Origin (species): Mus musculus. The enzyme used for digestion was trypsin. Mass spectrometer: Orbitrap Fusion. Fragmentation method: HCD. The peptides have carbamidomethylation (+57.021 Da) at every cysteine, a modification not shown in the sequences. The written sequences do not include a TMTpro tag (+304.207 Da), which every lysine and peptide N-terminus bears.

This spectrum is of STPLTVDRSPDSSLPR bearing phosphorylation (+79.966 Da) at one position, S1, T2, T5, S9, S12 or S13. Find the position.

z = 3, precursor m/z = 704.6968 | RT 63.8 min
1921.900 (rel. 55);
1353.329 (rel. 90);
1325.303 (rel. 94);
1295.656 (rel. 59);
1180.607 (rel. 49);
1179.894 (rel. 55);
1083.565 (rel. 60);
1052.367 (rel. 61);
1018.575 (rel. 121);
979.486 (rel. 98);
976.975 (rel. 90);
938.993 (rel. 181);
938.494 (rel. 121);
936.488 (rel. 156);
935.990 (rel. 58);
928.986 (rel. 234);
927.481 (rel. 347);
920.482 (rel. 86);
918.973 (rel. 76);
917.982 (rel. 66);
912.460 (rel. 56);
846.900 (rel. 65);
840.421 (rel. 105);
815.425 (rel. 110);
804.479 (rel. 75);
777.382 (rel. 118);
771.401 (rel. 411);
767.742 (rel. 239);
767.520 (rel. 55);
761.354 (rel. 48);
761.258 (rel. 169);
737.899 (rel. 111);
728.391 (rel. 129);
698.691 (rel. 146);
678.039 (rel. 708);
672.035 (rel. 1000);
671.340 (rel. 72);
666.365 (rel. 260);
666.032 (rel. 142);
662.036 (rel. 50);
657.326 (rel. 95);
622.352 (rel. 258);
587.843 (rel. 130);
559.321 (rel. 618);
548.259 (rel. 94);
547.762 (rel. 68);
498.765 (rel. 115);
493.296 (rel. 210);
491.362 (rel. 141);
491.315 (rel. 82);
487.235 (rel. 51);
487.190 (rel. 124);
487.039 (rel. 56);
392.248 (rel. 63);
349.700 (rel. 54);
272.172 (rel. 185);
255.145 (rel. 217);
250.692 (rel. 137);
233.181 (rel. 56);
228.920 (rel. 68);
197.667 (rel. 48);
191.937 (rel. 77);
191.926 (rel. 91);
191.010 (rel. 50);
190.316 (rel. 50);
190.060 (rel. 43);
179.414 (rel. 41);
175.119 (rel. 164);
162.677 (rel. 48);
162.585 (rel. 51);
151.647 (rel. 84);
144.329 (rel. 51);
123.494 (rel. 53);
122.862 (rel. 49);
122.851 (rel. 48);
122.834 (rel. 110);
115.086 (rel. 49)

Supporting ion data: y(5) at 559.321, y(7) at 771.401 and b(11)^2 at 777.382. Fit: S9, not S12. S9 fits b(8)^2 at 587.843, b(5) at 804.479 and b(7) at 1018.575; the alternative, T5, fails to. Judged by y(5) at 559.321, y(7) at 771.401 and b(11)^2 at 777.382, the fit is to S9 and not to S13. Site: S9. Peptide: STPLTVDRS[+79.9663]PDSSLPR.

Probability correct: 99%
Assignments: 175.119 [y(1)], 255.145 [y(2)-NH3], 272.172 [y(2)], 392.248 [b(1)], 493.296 [b(2)], 498.765 [y(9)-H3PO4^2], 559.321 [y(5)], 587.843 [b(8)^2], 622.352 [b(9)-H3PO4^2], 657.326 [y(6)-NH3], 671.340 [b(9)^2], 672.035 [p-H3PO4^3], 698.691 [p-H2O^3], 728.391 [b(11)-H3PO4^2], 771.401 [y(7)], 777.382 [b(11)^2], 804.479 [b(5)], 815.425 [b(13)-H3PO4^2], 840.421 [y(8)-H3PO4], 1018.575 [b(7)]